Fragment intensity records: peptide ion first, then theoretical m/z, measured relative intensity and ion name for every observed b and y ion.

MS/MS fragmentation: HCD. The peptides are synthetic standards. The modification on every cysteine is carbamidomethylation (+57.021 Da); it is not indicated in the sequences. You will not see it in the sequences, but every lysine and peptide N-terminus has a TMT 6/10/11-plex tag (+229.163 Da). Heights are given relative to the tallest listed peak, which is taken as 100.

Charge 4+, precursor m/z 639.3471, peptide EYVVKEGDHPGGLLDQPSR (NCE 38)
689.885   100 [b8(2+)] | 758.414   40 [b9(2+)] | 487.262   29 [y4] | 520.280   26 [y10(2+)] | 942.500   20 [y9]
715.373   16 [y6] | 602.289   15 [y5] | 359.204   13 [y3] | 576.310   12 [b12(3+)] | 885.479   10 [y8]
1039.553   10 [y10] | 690.042   9 [b15(3+)] | 505.945   8 [b9(3+)] | 603.860   8 [b6(2+)] | 539.339   6 [b5(2+)]
614.005   6 [b13(3+)] | 175.119   5 [y1] | 621.345   5 [b3] | 632.371   5 [b7(2+)] | 522.276   4 [b2]
557.303   4 [b11(3+)] | 828.457   4 [y7] | 732.728   3 [b16(3+)] | 538.296   2 [b10(3+)] | 651.700   2 [b14(3+)]
720.413   2 [b4]

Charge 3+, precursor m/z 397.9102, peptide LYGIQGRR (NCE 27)
563.339   100 [b3] | 509.306   29 [b7(2+)] | 175.119   26 [y1] | 676.423   24 [b4] | 388.242   18 [y3]
425.238   17 [y7(2+)] | 516.300   16 [y4] | 258.654   15 [y4(2+)] | 343.254   13 [b1] | 506.318   12 [b2]
315.196   5 [y5(2+)] | 194.624   3 [y3(2+)] | 343.706   3 [y6(2+)]

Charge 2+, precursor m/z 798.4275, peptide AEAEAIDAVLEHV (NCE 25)
739.888   100 [b12(2+)] | 255.145   74 [y2] | 1341.710   36 [b11] | 384.188   22 [y3] | 1099.583   21 [b9]
497.272   18 [y4] | 929.478   18 [b7] | 1212.667   17 [b10] | 667.377   14 [y6] | 1000.515   12 [b8]
814.451   9 [b6] | 430.250   5 [b2] | 630.330   5 [b4] | 701.367   5 [b5] | 782.404   4 [y7]
596.340   3 [y5] | 301.207   2 [b1] | 966.525   2 [y9] | 1166.605   2 [y11] | 1295.648   1 [y12]

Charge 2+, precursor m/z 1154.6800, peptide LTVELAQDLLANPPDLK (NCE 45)
672.413   100 [b4] | 489.360   58 [y2] | 798.492   56 [y5] | 444.302   54 [b2] | 343.254   48 [b1]
1099.620   47 [b8] | 785.497   42 [b5] | 543.370   33 [b3] | 376.276   32 [y1] | 701.440   28 [y4]
856.534   27 [b6] | 604.387   9 [y3] | 984.593   9 [b7] | 1212.704   9 [b9] | 912.535   3 [y6]
1325.788   3 [b10] | 983.572   2 [y7]